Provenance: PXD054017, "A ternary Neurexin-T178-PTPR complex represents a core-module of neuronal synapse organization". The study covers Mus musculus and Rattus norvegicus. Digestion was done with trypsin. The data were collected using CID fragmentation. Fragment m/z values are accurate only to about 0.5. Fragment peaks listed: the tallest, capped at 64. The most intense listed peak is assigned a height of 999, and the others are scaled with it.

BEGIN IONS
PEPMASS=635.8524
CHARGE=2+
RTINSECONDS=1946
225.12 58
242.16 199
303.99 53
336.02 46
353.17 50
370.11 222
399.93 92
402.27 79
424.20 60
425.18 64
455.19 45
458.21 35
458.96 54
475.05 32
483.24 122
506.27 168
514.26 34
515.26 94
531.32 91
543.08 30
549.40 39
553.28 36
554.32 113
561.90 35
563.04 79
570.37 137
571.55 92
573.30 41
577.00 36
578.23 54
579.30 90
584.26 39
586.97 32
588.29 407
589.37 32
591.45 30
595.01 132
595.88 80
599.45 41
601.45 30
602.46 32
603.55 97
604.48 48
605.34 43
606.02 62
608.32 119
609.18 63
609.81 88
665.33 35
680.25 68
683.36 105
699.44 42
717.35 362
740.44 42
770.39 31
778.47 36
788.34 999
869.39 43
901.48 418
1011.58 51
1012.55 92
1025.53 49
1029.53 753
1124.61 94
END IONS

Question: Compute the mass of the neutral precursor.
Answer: Using (m/z − 1.00728) × 2, the mass is 1269.690 Da.

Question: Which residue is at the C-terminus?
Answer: K, lysine.

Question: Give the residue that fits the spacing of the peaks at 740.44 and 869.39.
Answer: The spacing of 128.95 matches glutamate (E), whose residue mass is 129.04.

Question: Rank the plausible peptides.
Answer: IQQIAEGEK[Formyl]VK (0.90)

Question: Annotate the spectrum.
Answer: 788.34: y7, 1029.53: y9, 901.48: y8, 588.29: y5, 717.35: y6, 370.11: b3, 242.16: b2, 506.27: y9-H2O^2, 570.37: y5-H2O or y10-H2O^2, 483.24: b4, 554.32: b5, 683.36: b6, 1124.61: b10, 515.26: y9^2, 1012.55: y9-NH3, 531.32: y4, 579.30: y10^2, 402.27: y3, 225.12: b2-NH3, 1011.58: y9-H2O, 353.17: b3-NH3, 1025.53: b9, 455.19: a4, 869.39: b8, 740.44: b7, 699.44: y6-H2O, 665.33: b6-H2O, 514.26: y4-NH3, 589.37: y5 13C, 770.39: y7-H2O